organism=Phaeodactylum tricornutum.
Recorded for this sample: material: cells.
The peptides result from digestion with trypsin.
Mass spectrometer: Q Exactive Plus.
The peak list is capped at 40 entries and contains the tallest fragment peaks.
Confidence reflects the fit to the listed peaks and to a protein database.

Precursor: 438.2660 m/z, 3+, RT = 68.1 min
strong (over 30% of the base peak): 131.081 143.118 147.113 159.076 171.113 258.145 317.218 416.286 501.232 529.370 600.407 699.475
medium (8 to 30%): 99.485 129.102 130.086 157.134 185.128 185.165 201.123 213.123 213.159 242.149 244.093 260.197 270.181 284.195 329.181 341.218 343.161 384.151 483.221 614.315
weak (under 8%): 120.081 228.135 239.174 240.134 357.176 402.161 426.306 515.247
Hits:
* SAVAGDIVALVGLK 99%
PTMs: none
Formula: C59H105N15O18
Calculated mass: 1311.7762 Da
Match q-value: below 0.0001
Species: Phaeodactylum tricornutum
Precursor neutral mass: 1311.776 Da
Order not shown by the fragments: S1-A2, G5-D6
Labelled peaks: y1-H2O+ = 129.10 | y1-NH3+ = 130.09 | a2+ = 131.08 | int. AV-CO = 143.12 | y1+ = 147.11 | int. AL-CO = 157.13 | b2+ = 159.08 | int. AV = 171.11 | int. AL = 185.13 | int. IV-CO = 185.17 | int. IV = 213.16 | int. VAG = 228.14 | b3-H2O+ = 240.13 | int. AVA = 242.15 | int. AGD = 244.09 | b3+ = 258.15 | y2+ = 260.20 | int. LVG = 270.18 | int. IVA = 284.20 | y3+ = 317.22 | b4+ = 329.18 | int. ALVG = 341.22 | int. VAGD = 343.16 | int. AGDI = 357.18 | y4+ = 416.29 | b6-H2O+ = 483.22 | b6+ = 501.23 | y5+ = 529.37 | y6+ = 600.41 | b7+ = 614.32 | y7+ = 699.48